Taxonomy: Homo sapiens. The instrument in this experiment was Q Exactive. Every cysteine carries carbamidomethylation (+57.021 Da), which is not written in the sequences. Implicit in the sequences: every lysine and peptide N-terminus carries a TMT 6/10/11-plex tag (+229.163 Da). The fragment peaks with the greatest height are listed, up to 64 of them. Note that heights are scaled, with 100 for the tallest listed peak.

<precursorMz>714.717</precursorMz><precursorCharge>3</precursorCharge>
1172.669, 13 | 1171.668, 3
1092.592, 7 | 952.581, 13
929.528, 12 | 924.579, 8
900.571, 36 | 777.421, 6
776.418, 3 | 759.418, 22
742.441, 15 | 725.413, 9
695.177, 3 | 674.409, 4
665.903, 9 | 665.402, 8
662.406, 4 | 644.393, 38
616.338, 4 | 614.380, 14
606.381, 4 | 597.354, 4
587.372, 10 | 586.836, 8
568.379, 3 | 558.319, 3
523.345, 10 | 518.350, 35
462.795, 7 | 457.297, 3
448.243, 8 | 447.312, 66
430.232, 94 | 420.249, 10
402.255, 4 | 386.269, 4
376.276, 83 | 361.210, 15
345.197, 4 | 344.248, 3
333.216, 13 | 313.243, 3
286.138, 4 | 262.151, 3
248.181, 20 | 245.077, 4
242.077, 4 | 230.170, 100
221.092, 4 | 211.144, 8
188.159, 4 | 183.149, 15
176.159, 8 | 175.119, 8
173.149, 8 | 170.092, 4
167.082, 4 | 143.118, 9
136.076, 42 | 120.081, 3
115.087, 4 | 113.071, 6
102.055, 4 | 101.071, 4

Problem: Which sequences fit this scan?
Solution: RVEQPLYGLDGS[Phospho]AAK
P(correct): 99%
Other candidates: none

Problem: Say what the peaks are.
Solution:
| m/z | ion |
|---|---|
| 230.17 | tag ion |
| 376.28 | y1 |
| 447.31 | y2 |
| 136.08 | imm Y |
| 644.39 | y5-H3PO4 |
| 518.35 | y3 |
| 759.42 | y6-H3PO4 |
| 742.44 | b4 |
| 183.15 | internal-PL-CO |
| 614.38 | b3 |
| 952.58 | b6 |
| 1172.67 | b8 |
| 929.53 | y8-H3PO4 |
| 420.25 | b5 2+ |
| 587.37 | y4-H3PO4 |
| 725.41 | b4-NH3 |
| 924.58 | a6 |
| 211.14 | internal-PL |
| 586.84 | b8 2+ |
| 1092.59 | y9-H3PO4 |
| 102.06 | imm E |
| 286.14 | internal-GLD |
| 101.07 | imm Q |
| 221.09 | internal-YG |
| 597.35 | b3-NH3 |
| 386.27 | b1 |
| 558.32 | b7 2+ |

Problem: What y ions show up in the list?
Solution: y1, y2 and y3.

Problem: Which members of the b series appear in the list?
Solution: b1, b3, b4, b5, b6, b7 and b8.

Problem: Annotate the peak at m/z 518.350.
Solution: The ion at m/z 518.350 is y3, corresponding to the last 3 residues (AAK), charge 1+.

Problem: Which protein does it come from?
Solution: Serine/threonine-protein kinase tousled-like 2 (TLK2, Q86UE8), residues 123 to 137.